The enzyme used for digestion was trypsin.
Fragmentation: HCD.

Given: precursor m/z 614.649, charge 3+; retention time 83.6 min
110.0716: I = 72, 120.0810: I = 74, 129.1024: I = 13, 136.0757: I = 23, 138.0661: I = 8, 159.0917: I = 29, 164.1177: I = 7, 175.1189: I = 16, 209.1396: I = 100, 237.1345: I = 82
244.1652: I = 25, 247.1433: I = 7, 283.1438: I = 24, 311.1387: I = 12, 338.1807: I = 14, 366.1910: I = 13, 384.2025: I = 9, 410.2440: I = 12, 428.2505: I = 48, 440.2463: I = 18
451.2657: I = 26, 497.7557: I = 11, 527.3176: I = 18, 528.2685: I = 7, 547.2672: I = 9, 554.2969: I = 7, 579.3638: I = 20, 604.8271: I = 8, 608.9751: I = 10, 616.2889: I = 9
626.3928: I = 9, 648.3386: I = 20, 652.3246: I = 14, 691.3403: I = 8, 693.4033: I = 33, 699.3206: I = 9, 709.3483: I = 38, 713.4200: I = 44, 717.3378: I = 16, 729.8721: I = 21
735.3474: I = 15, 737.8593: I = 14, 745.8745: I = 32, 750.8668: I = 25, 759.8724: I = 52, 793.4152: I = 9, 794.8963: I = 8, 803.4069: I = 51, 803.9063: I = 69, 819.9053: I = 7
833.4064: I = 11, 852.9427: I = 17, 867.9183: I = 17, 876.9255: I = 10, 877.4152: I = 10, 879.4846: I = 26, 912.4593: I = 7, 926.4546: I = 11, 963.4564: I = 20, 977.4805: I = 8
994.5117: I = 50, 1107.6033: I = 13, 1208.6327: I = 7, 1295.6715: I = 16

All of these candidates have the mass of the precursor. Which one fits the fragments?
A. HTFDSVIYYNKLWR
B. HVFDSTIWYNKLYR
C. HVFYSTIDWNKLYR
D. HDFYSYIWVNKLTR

Chosen: C (HVFYSTIDWNKLYR).

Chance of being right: 99%
Marked peaks:
209.1396,a_2
237.1345,b_2
120.0810,immonium F
110.0716,immonium H
803.9063,y_12++ isotope
803.4069,y_12++
994.5117,y_7
693.4033,y_5
159.0917,immonium W
451.2657,y_3
879.4846,y_6
283.1438,int. FY-CO
136.0757,immonium Y
729.8721,y_11++
648.3386,y_10++
579.3638,y_4
963.4564,b_8
440.2463,y_6++
852.9427,y_13++
175.1189,y_1
1295.6715,y_10
717.3378,b_6-H2O
735.3474,b_6
338.1807,y_2
1107.6033,y_8
366.1910,b_3-H2O
311.1387,int. FY
497.7557,y_7++
608.9751,prec-NH3+++
616.2889,b_5-H2O
384.2025,b_3
547.2672,b_4
604.8271,y_9++
794.8963,y_12-NH3++
977.4805,y_7-NH3
247.1433,int. VF
554.2969,y_8++
1208.6327,y_9